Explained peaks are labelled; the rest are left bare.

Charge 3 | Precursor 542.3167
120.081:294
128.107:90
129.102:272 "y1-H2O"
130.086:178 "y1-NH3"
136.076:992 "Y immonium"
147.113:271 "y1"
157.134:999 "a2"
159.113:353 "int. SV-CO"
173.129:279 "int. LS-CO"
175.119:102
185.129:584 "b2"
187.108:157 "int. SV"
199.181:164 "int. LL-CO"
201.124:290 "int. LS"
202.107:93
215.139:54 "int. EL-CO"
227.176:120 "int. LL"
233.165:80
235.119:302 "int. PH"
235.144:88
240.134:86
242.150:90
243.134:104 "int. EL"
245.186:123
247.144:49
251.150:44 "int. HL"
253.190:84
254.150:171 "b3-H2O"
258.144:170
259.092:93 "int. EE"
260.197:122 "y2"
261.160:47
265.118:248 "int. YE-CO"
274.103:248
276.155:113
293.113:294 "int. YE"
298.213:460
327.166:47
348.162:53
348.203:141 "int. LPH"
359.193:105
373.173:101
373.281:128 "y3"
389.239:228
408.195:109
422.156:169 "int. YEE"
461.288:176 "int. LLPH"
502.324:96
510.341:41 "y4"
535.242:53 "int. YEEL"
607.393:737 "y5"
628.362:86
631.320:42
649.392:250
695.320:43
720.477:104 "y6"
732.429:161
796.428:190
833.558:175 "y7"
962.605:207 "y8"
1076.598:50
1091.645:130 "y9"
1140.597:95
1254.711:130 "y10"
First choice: ALSVYEELLPHLLK
Chance of being right: 0.99
Formula: C77H125N17O21
Calculated monoisotopic mass: 1623.9236 Da
Mass error: +2.9 ppm
Cleavages seen: 11 of 13
From protein: V-type ATP synthase subunit D (atpD, B5Y8B7)
Location: 128-141
Neutral mass: 1623.928 Da
Order not fixed by the main ion series: A1-L2, S3-V4

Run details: Sample conditions: organism: SEM1b microbial consortium (Ruminiclostridium thermocellum, Coprothermobacter proteolyticus, Methanothermobacter thermautotrophicus and others); material: cells from culture; medium: spruce cellulose medium; time: 13 h. Digestion was done with trypsin. Which instrument and fragmentation? Q Exactive and HCD.